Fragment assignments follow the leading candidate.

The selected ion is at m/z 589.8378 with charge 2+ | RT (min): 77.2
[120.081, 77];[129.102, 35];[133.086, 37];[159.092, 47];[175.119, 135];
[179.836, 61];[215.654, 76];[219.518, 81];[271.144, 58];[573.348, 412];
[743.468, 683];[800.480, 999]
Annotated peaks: {"y1 +R": 175.119, "y4 +VIW": 573.348, "y6 +GI": 743.468, "y7 +G": 800.480, "imm. W": 159.092}
Match: [Gln->pyro-Glu]-QVAPGGIVIWR (confidence 90%)
Elemental formula: C56H87N15O13 | Precursor error: +0.2 ppm | Cleavages seen: 4 of 10 | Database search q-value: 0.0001 | From protein: Betaine lipid synthase (BTA1, Q6DN05) | Neutral mass: 1177.661 Da | Stretches of unproven order: Q1-P4, G6-I7, V8-W10

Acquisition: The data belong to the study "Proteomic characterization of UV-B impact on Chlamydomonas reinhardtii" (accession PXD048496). Species: Chlamydomonas reinhardtii. Experimental condition: material: cells, membrane-enriched pellet; treatment: control (UV-B blocked); time: 16 h; medium: High Salt Medium. Cleaved with trypsin. Run on Q Exactive HF.